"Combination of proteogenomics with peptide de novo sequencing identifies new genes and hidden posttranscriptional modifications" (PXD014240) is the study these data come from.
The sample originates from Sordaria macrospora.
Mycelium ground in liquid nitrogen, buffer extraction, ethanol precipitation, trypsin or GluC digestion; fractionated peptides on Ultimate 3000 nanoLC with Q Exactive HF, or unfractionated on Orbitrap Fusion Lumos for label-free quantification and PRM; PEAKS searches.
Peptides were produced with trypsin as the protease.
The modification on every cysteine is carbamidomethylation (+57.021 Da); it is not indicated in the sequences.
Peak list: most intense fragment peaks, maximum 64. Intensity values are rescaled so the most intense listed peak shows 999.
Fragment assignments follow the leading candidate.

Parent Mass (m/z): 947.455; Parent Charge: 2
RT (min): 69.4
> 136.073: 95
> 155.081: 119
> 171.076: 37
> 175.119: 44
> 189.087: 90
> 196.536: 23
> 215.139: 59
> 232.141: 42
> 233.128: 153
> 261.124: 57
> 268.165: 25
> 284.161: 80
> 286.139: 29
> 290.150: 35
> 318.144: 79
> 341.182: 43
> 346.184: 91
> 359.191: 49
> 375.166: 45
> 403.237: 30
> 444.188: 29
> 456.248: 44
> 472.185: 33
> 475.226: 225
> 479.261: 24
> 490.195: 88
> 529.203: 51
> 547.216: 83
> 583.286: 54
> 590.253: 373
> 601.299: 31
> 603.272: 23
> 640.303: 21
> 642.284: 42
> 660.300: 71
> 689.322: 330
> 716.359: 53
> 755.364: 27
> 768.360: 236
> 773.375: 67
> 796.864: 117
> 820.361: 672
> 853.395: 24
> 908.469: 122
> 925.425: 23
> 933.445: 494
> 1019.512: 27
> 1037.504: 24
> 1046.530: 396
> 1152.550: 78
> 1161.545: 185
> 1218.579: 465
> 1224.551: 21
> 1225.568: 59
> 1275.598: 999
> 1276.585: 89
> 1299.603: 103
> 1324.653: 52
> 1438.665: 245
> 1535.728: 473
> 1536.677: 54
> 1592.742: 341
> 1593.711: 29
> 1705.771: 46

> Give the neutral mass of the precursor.
(m/z − 1.00728) × 2 = 1892.895 Da.

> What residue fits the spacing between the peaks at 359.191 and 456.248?
Gap of 97.057 observed, consistent with residue mass 97.053 for proline (P).

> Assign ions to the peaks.
y12 (1275.598) | y7 (820.361) | y8 (933.445) | y14 (1535.728) | y11 (1218.579) | y9 (1046.530) | y5 (590.253) | y15 (1592.742) | y6 (689.322) | y13 (1438.665) | y14++ (768.360) | y4 (475.226) | int. PY-CO (233.128) | int. GP (155.081) | imm Y (136.073) | y3 (346.184) | b2 (189.087) | int. PYGGD (490.195) | b3-H2O (284.161) | int. GPY (318.144) | int. TL (215.139) | int. PY (261.124) | b4 (359.191) | int. GPYG (375.166) | y1 (175.119) | b5 (456.248) | b4-H2O (341.182) | y2 (232.141) | b2-H2O (171.076) | b6-H2O (601.299) | int. LGP (268.165)

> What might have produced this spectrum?
STLGPYGGDLLMVDENGR (confident, 99%)
Probably co-isolated: ADVYM[+15.9949]FDEPSSYLDVK [z=2] - b3 (286.139) | y8 (908.469) | y10 (1152.550) | y11 (1299.603)